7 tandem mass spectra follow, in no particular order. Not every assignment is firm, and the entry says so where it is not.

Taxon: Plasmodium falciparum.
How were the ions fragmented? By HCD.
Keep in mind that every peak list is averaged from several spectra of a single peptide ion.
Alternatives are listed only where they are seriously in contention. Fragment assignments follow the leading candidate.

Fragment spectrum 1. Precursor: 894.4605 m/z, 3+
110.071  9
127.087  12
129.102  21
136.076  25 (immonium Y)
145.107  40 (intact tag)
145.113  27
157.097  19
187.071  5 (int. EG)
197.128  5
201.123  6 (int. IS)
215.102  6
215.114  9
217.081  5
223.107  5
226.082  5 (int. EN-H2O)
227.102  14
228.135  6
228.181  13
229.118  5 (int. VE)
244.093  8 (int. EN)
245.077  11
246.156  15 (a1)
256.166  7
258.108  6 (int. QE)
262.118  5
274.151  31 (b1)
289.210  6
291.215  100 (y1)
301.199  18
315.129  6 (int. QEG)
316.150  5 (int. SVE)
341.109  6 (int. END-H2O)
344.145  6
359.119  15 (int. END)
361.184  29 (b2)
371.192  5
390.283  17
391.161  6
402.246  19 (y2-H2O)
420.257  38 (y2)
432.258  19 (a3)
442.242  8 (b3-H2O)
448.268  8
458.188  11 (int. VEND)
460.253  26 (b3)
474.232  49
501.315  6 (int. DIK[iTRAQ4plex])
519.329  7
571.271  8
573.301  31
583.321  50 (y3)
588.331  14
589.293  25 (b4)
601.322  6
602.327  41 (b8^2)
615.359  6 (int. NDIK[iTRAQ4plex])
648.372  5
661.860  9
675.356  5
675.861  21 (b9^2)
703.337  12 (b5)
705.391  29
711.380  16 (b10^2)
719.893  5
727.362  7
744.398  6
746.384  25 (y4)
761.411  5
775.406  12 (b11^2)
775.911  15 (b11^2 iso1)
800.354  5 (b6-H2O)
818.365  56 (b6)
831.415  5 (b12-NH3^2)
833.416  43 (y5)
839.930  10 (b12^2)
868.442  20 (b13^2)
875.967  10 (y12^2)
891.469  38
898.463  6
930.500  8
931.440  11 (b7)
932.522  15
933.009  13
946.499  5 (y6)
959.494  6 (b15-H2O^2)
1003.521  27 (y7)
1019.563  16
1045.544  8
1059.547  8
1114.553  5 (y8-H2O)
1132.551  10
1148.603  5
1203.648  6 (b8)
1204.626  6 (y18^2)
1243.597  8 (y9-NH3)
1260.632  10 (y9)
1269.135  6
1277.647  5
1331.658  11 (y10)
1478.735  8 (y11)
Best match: [iTRAQ4plex]-ESVENDIK[iTRAQ4plex]FAQEGISYYEK[iTRAQ4plex]
Confidence: 0.99
Mods: an iTRAQ 4-plex tag on the N-terminus, an iTRAQ 4-plex tag on K8 and an iTRAQ 4-plex tag on K19 | Matched intensity: 62% | Protein: Merozoite surface protein 1 (MSP1, Q8I0U8)

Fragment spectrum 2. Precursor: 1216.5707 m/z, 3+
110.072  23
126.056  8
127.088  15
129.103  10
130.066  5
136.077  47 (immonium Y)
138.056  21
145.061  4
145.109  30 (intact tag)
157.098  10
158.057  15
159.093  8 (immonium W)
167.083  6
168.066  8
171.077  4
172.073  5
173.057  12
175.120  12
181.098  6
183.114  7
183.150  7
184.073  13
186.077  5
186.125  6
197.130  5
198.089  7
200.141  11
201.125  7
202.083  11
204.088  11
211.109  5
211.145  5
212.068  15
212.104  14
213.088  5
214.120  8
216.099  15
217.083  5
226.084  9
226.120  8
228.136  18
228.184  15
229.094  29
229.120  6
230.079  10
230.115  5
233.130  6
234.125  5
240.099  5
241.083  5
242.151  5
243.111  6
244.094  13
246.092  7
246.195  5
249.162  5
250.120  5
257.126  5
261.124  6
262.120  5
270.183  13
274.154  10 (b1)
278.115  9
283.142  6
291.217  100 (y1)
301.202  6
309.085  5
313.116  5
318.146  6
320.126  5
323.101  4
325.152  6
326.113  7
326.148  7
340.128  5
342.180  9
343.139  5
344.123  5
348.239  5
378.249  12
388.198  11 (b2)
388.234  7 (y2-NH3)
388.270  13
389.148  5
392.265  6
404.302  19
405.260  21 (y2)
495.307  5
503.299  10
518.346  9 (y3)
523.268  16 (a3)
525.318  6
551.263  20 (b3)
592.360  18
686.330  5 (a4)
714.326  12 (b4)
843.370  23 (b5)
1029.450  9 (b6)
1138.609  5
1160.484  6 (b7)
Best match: [iTRAQ4plex]-ENYYEWMLPTIYNK[iTRAQ4plex]DDDIQS[Phospho]DQLNK[iTRAQ4plex]
Confidence: 0.65
Alternative assignments: [iTRAQ4plex]-ENYYEWMLPTIY[Phospho]NK[iTRAQ4plex]DDDIQSDQLNK[iTRAQ4plex] (0.15); [iTRAQ4plex]-ENYYEWMLPT[Phospho]IYNK[iTRAQ4plex]DDDIQSDQLNK[iTRAQ4plex] (0.10)

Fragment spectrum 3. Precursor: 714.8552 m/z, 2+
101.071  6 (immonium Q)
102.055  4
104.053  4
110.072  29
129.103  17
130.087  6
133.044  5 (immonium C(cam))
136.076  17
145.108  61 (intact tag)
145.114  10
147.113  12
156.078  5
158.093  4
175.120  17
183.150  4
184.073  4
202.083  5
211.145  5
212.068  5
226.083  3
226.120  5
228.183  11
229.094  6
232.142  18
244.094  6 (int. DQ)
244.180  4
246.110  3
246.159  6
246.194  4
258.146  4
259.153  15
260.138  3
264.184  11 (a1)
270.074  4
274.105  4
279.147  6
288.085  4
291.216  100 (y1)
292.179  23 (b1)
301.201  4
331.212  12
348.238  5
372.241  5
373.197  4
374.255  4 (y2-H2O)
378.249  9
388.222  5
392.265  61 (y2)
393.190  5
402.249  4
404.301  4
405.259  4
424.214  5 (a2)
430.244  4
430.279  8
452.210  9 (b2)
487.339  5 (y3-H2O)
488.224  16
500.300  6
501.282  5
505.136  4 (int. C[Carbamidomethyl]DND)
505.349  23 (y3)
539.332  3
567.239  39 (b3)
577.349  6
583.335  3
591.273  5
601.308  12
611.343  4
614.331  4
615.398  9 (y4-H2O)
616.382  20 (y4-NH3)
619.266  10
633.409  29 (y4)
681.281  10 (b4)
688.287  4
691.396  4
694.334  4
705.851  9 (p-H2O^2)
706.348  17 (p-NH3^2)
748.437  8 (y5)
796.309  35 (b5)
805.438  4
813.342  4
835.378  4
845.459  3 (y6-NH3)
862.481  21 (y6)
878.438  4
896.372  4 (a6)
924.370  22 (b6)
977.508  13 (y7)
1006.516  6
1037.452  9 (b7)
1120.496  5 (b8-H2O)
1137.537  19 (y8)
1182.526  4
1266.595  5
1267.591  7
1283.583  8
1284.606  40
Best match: [iTRAQ4plex]-FC[Carbamidomethyl]DNDQLTK[iTRAQ4plex]
Confidence: 0.99
Mods: an iTRAQ 4-plex tag on the N-terminus, carbamidomethylation on C2 and an iTRAQ 4-plex tag on K9 | Matched intensity: 55%

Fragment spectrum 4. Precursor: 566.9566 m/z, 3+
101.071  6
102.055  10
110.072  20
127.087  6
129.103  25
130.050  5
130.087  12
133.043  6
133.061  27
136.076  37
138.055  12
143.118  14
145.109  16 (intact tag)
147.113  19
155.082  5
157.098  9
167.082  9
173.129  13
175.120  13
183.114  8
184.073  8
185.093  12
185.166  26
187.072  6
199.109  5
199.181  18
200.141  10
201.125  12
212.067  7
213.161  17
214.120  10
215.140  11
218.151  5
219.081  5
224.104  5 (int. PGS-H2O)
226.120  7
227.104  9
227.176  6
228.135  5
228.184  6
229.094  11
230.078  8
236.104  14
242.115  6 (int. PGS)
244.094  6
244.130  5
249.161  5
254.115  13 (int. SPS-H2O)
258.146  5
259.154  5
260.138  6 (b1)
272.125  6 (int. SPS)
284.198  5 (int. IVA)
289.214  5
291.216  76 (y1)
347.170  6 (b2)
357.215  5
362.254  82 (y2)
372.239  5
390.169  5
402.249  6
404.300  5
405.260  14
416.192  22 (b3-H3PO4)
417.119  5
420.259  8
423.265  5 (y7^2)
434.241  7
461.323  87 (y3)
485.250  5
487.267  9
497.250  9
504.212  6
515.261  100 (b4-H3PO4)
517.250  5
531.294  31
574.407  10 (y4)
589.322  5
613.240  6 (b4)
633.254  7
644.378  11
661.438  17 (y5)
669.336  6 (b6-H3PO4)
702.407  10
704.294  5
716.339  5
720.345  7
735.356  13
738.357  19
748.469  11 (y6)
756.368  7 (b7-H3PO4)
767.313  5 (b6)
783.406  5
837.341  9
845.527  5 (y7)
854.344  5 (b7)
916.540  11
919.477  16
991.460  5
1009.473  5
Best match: [iTRAQ4plex]-DSS[Phospho]VPGSPSSIVAK[iTRAQ4plex]
Confidence: 0.90
Alternative assignments: [iTRAQ4plex]-DS[Phospho]SVPGSPSSIVAK[iTRAQ4plex] (0.05)
Mods: an iTRAQ 4-plex tag on the N-terminus, phosphorylation on S3 and an iTRAQ 4-plex tag on K14 | Matched intensity: 40%

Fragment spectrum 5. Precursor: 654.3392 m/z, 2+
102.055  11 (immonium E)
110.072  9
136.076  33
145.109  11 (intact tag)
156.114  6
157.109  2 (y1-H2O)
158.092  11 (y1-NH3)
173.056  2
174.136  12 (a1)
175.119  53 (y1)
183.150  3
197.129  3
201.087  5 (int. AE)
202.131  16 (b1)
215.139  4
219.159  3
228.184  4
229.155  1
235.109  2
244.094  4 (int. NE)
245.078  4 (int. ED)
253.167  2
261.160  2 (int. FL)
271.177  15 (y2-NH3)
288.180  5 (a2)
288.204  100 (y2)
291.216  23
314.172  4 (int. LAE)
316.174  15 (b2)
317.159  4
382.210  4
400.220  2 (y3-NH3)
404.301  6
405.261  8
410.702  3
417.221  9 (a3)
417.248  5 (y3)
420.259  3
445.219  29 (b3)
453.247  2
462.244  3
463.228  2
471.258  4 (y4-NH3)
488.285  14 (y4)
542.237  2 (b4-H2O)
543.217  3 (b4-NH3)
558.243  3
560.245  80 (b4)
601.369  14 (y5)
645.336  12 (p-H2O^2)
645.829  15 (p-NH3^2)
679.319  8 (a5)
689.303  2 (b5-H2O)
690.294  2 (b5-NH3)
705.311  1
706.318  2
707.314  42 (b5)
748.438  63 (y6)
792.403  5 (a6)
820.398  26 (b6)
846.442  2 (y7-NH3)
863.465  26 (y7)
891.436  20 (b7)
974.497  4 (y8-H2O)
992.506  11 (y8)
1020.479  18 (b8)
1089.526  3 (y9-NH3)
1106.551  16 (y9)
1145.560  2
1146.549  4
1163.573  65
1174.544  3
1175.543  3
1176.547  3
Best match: [iTRAQ4plex]-GNEDFLAEIR
Confidence: 0.99
Mods: an iTRAQ 4-plex tag on the N-terminus | Matched intensity: 77%

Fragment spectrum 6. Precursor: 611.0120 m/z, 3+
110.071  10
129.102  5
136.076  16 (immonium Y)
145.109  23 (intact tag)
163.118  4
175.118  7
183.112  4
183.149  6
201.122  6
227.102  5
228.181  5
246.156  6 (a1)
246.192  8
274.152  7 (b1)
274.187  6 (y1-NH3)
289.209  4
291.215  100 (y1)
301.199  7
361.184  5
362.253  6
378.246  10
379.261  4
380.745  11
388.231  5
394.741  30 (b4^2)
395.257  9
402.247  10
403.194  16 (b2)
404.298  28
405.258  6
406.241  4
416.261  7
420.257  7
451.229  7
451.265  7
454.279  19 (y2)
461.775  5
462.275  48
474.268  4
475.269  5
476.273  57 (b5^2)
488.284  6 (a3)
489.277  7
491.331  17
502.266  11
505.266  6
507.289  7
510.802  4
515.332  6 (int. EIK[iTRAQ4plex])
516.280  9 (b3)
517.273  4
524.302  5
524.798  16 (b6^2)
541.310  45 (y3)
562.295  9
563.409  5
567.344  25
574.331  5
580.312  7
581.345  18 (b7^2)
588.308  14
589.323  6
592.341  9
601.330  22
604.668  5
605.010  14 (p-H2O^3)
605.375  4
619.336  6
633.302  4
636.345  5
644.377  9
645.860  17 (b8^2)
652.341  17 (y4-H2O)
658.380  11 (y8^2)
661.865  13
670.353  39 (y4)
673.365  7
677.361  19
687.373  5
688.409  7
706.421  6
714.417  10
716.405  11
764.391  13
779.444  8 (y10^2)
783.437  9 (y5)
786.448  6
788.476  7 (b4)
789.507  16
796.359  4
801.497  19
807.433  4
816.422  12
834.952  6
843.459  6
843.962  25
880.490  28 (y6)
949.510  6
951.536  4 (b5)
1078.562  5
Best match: [iTRAQ4plex]-EEIK[iTRAQ4plex]YPIESYK[iTRAQ4plex]
Confidence: 0.99
Mods: an iTRAQ 4-plex tag on the N-terminus, an iTRAQ 4-plex tag on K4 and an iTRAQ 4-plex tag on K11 | Matched intensity: 45%

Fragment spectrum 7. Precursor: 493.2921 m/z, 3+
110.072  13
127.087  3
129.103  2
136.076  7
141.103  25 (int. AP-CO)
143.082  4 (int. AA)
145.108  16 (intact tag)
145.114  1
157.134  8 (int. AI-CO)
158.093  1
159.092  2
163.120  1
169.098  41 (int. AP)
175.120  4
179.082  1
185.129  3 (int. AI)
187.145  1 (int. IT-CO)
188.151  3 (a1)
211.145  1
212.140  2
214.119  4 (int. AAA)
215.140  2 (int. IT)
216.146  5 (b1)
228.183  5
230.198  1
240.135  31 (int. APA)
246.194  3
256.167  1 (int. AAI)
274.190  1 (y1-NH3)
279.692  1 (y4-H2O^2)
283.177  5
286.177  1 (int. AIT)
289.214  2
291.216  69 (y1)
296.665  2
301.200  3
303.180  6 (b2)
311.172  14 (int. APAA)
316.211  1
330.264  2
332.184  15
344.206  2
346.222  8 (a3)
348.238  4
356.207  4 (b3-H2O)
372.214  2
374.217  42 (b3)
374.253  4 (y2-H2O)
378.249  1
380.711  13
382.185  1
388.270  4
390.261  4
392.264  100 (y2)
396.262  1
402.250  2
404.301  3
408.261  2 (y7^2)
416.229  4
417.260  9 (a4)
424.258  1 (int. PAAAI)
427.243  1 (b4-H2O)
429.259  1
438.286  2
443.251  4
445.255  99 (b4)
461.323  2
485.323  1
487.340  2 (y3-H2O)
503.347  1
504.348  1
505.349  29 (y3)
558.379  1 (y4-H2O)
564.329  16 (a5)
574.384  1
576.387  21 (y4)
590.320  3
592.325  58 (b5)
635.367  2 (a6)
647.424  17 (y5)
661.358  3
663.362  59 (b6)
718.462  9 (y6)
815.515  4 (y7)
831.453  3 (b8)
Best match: [iTRAQ4plex]-ASAAFAPAAAITK[iTRAQ4plex]
Confidence: 0.99
Mods: an iTRAQ 4-plex tag on the N-terminus and an iTRAQ 4-plex tag on K13 | Matched intensity: 84%